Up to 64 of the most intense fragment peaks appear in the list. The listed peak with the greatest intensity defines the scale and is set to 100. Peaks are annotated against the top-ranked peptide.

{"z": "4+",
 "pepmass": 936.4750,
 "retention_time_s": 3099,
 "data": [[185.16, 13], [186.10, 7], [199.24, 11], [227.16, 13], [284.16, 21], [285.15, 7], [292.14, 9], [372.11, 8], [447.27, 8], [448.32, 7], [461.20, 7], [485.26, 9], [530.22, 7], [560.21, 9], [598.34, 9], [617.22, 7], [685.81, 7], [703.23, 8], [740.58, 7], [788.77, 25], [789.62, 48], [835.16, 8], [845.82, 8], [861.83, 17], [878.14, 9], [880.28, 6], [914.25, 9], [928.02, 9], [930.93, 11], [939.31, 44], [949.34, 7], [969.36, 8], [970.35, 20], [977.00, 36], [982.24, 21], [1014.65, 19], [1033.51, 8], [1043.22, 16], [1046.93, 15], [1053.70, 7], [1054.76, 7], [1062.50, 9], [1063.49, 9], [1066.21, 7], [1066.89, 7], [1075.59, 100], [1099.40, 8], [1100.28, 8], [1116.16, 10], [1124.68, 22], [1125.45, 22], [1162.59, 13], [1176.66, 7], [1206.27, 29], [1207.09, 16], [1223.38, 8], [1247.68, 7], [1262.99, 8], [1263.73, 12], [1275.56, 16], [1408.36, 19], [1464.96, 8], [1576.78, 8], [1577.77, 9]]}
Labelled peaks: a2 at 199.24; b2 at 227.16; b3-H2O at 372.11; b6 at 703.23; y12^2 at 740.58; y14^2 at 845.82; y16^2 at 970.35; y18-H2O^2 at 1033.51; y19^2 at 1099.40; y13 at 1576.78; y13 13C at 1577.77
Best candidate: LIYQGQLLGDDTQTLGSLHLPPNC[Carbamidomethyl]VLHC[Carbamidomethyl]HVSTR (good, 90%)
Modified residues: carbamidomethylation on C24 and carbamidomethylation on C28; Chemical formula: C162H260N48O50S2; Explained intensity: 12%; Bond coverage: 7 of 32; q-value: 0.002; Taxon: Homo sapiens; Observed mass: 3741.871 Da

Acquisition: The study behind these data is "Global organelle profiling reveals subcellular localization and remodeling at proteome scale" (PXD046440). Organisms in this study: Homo sapiens and Human coronavirus OC43. Sample details: strain: HEK293; material: cells. Proteolysis was carried out with trypsin. Mass spectrometer: Orbitrap Fusion Lumos. Fragmentation method: HCD. Fragment masses are of low resolution, good to about 0.5 m/z.